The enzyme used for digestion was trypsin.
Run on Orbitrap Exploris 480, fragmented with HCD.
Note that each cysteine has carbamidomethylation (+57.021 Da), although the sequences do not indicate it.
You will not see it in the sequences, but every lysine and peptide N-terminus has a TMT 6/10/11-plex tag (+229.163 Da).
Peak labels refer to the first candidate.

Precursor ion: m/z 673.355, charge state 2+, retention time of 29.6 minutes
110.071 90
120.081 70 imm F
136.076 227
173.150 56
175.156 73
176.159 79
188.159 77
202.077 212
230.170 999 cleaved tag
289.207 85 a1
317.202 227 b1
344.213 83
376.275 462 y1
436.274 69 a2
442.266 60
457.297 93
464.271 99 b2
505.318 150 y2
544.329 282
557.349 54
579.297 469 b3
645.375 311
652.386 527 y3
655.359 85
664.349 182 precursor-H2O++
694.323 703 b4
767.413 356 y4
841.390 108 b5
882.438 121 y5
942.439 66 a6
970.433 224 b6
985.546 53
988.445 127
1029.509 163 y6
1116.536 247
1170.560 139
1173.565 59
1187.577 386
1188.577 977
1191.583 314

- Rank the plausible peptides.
  * SFDDFEK - 0.99

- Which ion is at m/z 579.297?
  m/z 579.297, ion b3, the first 3 residues (SFD), charge 1+.